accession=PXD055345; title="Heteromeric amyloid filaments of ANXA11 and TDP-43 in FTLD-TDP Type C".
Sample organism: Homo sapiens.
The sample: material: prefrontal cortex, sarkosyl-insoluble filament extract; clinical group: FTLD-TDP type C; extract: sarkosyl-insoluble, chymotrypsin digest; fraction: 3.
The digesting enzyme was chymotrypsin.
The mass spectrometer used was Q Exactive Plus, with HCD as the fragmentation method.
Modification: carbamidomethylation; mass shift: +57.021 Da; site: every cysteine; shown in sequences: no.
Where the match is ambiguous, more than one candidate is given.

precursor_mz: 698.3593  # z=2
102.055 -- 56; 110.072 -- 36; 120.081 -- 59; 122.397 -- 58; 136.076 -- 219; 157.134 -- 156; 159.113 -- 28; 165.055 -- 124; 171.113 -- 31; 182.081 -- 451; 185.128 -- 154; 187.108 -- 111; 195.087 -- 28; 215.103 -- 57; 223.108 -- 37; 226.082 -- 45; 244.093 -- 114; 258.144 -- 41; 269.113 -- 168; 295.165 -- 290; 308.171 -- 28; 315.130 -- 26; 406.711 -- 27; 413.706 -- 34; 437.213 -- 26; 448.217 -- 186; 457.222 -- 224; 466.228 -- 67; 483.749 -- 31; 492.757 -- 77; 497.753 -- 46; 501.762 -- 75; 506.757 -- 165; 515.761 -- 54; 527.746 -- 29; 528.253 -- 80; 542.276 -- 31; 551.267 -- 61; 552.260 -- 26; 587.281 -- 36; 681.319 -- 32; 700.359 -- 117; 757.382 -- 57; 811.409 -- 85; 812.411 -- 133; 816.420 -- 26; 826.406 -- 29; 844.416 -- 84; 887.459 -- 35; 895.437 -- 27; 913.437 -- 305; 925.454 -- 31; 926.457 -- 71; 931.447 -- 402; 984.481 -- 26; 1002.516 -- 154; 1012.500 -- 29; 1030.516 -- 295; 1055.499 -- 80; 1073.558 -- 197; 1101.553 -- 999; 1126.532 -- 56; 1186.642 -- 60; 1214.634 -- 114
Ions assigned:
m/z 182.081: y1+
m/z 295.165: y2+
m/z 215.103: b2+
m/z 587.281: b5+
m/z 700.359: b6+
m/z 757.382: b7+
m/z 844.416: b8+
m/z 931.447: b9+
m/z 466.228: b9++
m/z 1030.516: b10+
m/z 515.761: b10++
m/z 1101.553: b11+
m/z 1214.634: b12+
m/z 826.406: b8-H2O+
m/z 413.706: b8-H2O++
m/z 913.437: b9-H2O+
m/z 457.222: b9-H2O++
m/z 1012.500: b10-H2O+
m/z 506.757: b10-H2O++
m/z 542.276: b11-H2O++
m/z 187.108: a2+
m/z 816.420: a8+
m/z 1002.516: a10+
m/z 1073.558: a11+
m/z 1186.642: a12+
m/z 157.134: internal AL-CO
m/z 171.113: internal LG
m/z 185.128: internal AL
m/z 258.144: internal LGS
m/z 102.055: imm(E)
m/z 136.076: imm(Y)
Best candidate: DVSRELGSSVALY
Assignment confidence: very strong
Other contenders: none found
PTMs: none | Elemental formula: C60H98N16O22 | Monoisotopic mass: 1394.7042 Da | Intensity explained: 72% | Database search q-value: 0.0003 | Organism: Homo sapiens
Likely co-fragmented peptide: HGIENFINEASY (2+, m/z 697.32): b2+ 195.087, y2+ 269.113, b3+ 308.171, b4+ 437.213, b7+ 811.409, b8+ 925.454